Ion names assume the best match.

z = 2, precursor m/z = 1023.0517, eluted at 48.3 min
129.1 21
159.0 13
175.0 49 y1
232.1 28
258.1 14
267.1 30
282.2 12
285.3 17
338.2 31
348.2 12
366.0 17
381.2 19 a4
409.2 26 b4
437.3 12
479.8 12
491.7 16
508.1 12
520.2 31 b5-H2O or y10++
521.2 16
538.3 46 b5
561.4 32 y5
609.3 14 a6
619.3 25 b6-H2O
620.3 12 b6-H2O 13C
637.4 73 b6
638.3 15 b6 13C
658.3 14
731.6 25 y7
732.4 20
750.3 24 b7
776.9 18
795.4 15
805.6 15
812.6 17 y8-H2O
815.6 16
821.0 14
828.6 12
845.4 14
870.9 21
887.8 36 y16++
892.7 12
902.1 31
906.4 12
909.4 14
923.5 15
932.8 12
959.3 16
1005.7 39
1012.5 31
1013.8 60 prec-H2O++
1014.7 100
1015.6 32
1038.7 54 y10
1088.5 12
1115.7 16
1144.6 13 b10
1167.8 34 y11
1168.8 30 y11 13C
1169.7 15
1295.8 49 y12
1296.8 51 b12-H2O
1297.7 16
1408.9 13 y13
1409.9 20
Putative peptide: EAAHEVIKEHAVAVALAMR
Probability: 99%
Next best: none found
Calculated monoisotopic mass: 2044.0888 Da
Mass error: +0.0 ppm
Explained intensity: 48%
Bond coverage: 11 of 18
Source protein: Adenylosuccinate lyase (purB, A0R4I6)
Order not shown by the fragments: E1-A3, A11-V12, A13-V14, A15-M18

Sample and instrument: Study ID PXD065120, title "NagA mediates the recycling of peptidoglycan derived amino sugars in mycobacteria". The sample was obtained from Mycolicibacterium smegmatis. The sample: material: whole cells; medium: Middlebrook 7H9; time: mid-exponential phase (OD600 0.8); genotype: wild type. The proteins were cleaved with trypsin. Spectra were acquired on Orbitrap Fusion. Fragments were measured at unit resolution, so match them within 0.5 m/z.